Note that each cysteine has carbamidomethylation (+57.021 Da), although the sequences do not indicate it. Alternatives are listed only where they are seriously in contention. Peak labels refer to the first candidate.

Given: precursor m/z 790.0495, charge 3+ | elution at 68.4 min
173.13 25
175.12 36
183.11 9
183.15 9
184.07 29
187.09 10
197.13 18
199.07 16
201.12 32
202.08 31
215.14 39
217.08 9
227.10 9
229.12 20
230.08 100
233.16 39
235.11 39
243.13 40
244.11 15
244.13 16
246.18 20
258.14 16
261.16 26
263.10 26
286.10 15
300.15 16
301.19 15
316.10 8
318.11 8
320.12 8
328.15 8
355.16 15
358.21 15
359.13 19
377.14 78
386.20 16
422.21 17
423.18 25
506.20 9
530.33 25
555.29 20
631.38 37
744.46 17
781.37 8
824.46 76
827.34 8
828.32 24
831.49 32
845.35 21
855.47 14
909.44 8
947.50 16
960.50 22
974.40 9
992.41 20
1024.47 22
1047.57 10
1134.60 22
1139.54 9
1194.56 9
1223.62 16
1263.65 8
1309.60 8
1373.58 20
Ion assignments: {"y2": 246.18, "y5": 530.33, "y6": 631.38, "y7": 744.46, "y8": 831.49, "y10": 1047.57, "y11": 1134.60, "y12": 1263.65, "b8": 845.35, "b9": 992.41, "b3-NH3": 316.10, "b8-H2O": 827.34, "b8-NH3": 828.32, "b9-H2O": 974.40}
Top candidate: QGM(ox)SPEQAFLESSESITGNIVK [90%]
Mods: oxidation on M3
Precursor error: +0.1 ppm
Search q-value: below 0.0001
Apparently also in the isolation window: NDFIDFGWDSFDEETKM(ox)QK/3 at m/z 790.01, with b2 230.08, b3 377.14, y3 422.21, y7 909.44, y11 1373.58

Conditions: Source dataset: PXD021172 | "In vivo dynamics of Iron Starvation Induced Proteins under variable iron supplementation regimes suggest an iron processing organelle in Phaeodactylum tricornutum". Material from Phaeodactylum tricornutum was analysed. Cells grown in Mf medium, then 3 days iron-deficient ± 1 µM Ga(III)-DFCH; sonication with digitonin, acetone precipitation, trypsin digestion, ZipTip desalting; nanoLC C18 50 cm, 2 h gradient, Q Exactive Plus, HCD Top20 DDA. Protease used: trypsin. The mass spectrometer was Q Exactive Plus.